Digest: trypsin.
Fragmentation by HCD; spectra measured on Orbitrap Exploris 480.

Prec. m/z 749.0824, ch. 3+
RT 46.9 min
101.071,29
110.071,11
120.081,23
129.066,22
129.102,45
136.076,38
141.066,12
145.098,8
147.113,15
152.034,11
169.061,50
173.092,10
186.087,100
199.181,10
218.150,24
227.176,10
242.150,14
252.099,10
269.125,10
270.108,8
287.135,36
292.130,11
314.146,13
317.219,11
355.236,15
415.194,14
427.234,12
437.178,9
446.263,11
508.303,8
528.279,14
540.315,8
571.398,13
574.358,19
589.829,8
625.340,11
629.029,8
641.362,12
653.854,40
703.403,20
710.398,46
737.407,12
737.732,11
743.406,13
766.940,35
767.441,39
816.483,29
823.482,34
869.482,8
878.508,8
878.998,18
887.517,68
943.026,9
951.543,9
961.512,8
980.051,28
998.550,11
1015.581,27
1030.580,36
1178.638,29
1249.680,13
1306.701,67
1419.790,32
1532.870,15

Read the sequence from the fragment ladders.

Precursor m/z 749.0824 at 3+ works out to 2244.225 Da neutral mass.

y series from the C-terminal end, starting value H2O + H+ (19.018):
y1 147.113: +128.095 = K
y2 218.150: +71.037 = A
y3 317.219: +99.069 = V
y4 446.263: +129.044 = E
y5 574.358: +128.095 = K
y6 703.403: +129.045 = E
y7 816.483: +113.080 = L/I
y8 887.517: +71.034 = A
y9 1015.581: +128.064 = Q
y10 1178.638: +163.057 = Y
y11 1249.680: +71.042 = A
y12 1306.701: +57.021 = G
y13 1419.790: +113.089 = L/I
y14 1532.870: +113.080 = L/I
Step from the final y ion to the whole peptide (MH+): 712.36 = an unassigned stretch

b-ion series, N-terminus onward, starting at 1.007 (a proton):
b2 186.087: +185.080 = a gap that may be A + N, or G + Q (this step gives no order)
b3 287.135: +101.048 = T

Across the two ladders, b 287.135 to the complement of y 1532.870: 426.23 = an unassigned stretch

Result: (185.080 Da)T(426.23 Da)LLGAYQALEKEVAK, incomplete where a mass is shown. L stands for leucine or isoleucine, which have the same mass.

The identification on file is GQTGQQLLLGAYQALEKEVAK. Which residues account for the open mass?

Gap 185.080 -> GQ (185.080)
Gap 426.23 -> GQQL (426.223)
The peptide's calculated mass is 2244.211 Da.

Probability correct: 99%
Explained peaks: 101.071 [imm(Q)]; 129.066 [internal-GA]; 129.102 [y1-H2O]; 136.076 [imm(Y)]; 147.113 [y1]; 169.061 [b2-NH3]; 186.087 [b2]; 199.181 [internal-LL-CO]; 218.150 [y2]; 227.176 [internal-LL]; 242.150 [internal-QL]; 269.125 [b3-H2O]; 270.108 [b3-NH3]; 287.135 [b3]; 292.130 [internal-YQ]; 314.146 [internal-GQQ]; 317.219 [y3]; 355.236 [internal-QLL]; 415.194 [internal-QTGQ]; 427.234 [internal-GQQL]; 446.263 [y4]; 574.358 [y5]; 589.829 [y10++]; 625.340 [y11++]; 653.854 [y12++]; 703.403 [y6]; 710.398 [y13++]; 743.406 [parent-NH3+++]; 766.940 [y14++]; 767.441 [y14++ 13C]; 816.483 [y7]; 823.482 [y15++]; 878.508 [y16-H2O++]; 878.998 [y16-NH3++]; 887.517 [y8]; 943.026 [y17-NH3++]; 951.543 [y17++]; 980.051 [y18++]; 998.550 [y9-NH3]; 1015.581 [y9]; 1030.580 [y19++]; 1178.638 [y10]; 1249.680 [y11]; 1306.701 [y12]; 1419.790 [y13]; 1532.870 [y14]